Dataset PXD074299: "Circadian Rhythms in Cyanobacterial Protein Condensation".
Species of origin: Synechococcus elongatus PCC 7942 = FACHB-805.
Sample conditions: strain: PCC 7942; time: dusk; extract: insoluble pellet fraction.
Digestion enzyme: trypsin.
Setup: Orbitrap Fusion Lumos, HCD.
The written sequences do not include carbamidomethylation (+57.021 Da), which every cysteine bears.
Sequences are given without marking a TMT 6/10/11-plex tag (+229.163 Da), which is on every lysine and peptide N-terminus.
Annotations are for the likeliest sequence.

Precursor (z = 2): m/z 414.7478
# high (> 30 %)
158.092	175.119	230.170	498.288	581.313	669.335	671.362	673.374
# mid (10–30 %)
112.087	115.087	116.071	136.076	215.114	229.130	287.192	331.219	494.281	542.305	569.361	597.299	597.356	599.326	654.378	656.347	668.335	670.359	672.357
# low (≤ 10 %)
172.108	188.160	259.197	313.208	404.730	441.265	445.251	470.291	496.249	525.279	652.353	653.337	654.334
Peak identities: {"imm(R-NH3)": 112.087, "y1-NH3": 158.092, "y1": 175.119, "y2-NH3": 215.114, "cleaved tag": 230.170, "a1": 259.197, "b1": 287.192, "b3": 441.265, "y5": 445.251, "a4": 470.291, "b4": 498.288, "y6-NH3": 525.279, "y6": 542.305, "a5": 569.361, "b5": 597.356, "b6": 654.378}
Proposed peptide: GPGGVGR (confidence 0.99)
Residues the ladder does not order: none